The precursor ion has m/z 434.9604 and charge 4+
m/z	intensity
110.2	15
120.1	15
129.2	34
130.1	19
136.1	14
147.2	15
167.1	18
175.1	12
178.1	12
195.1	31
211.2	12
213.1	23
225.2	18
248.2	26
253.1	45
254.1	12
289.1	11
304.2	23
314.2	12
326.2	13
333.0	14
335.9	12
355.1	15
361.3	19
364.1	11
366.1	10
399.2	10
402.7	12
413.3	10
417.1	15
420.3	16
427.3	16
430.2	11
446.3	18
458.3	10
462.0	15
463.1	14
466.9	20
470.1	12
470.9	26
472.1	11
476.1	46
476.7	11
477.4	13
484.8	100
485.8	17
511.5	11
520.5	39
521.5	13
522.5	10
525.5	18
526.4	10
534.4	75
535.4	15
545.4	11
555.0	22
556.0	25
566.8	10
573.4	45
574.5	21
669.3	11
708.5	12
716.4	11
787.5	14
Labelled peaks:
mz,ion
147.2,y1
248.2,y2
361.3,y3
573.4,y5
335.9,y6(2+)
253.1,b2
420.3,b7(2+)
484.8,b8(2+)
534.4,b9(2+)
129.2,y1-H2O
458.3,y4-H2O
225.2,a2
110.2,H immonium
574.5,y5 isotope
Proposed sequence: DHSNNDREVPPDLTK (confidence 0.99)
Modifications: none
Elemental formula: C71H113N23O28
Error: -0.0 ppm
Intensity explained: 36%
Bonds covered: 8 of 14
Order not fixed by the main ion series: D1-H2, S3-R7, P11-D12

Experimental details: Protein digestion was performed with trypsin. MS/MS on Orbitrap Fusion, fragmentation by HCD. Fragment masses are of low resolution, good to about 0.5 m/z.